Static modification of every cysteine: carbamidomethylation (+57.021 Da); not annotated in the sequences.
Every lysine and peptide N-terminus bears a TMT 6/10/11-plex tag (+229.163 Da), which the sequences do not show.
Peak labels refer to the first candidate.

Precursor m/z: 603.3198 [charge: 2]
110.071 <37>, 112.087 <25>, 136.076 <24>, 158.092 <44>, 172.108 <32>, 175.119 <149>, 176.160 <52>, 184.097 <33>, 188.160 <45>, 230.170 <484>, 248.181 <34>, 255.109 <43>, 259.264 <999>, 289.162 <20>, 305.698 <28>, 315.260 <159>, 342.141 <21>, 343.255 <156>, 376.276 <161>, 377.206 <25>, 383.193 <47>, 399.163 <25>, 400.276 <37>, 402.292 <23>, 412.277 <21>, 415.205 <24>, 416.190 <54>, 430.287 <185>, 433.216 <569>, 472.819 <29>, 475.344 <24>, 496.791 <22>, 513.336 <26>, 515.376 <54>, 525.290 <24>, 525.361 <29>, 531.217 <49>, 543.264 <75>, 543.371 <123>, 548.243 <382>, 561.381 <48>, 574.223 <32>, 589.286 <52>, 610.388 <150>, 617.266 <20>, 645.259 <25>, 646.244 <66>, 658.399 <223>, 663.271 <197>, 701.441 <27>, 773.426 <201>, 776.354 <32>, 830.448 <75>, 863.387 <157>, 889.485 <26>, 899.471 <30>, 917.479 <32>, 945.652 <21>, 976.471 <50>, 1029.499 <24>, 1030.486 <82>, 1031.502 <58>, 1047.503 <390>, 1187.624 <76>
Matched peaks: y1 +R = 175.119, y2 +N = 289.162, y4 +GS = 433.216, y5 +D = 548.243, y6 +N[Deamidated] = 663.271, y7 +L = 776.354, y8 +S = 863.387, b1 +I = 343.255, b2 +S = 430.287, b3 +L = 543.371, b4 +N[Deamidated] = 658.399, b5 +D = 773.426, b6 +G = 830.448, b7 +S = 917.479, y1-NH3 = 158.092, y4-H2O = 415.205, y4-NH3 = 416.190, y5-NH3 = 531.217, y6-H2O = 645.259, y6-NH3 = 646.244, b2-H2O = 412.277, b3-H2O = 525.361, b7-H2O = 899.471, a1 = 315.260, a2 = 402.292, a3 = 515.376, a7 = 889.485, imm R-NH3 = 112.087, cleaved tag = 230.170
Possible peptides:
- ISLN[Deamidated]DGSNR | near certain
Modified residues: deamidation on N4 | Elemental formula: C46[13C]4H85N14[15N]O19 | Calculated monoisotopic mass: 1204.6251 Da | Mass error: -0.0 ppm | Share of listed intensity explained: 56% | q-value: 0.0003 | Species: Bacillus subtilis | Measured neutral mass: 1204.625 Da | Order taken from the database: none

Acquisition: The sample was obtained from Bacillus subtilis PY79. Sample conditions: strain: PY79; material: mature spores; extract: high pH reversed-phase peptide fraction; fraction: 2. Protease: trypsin. Spectra from Orbitrap Fusion.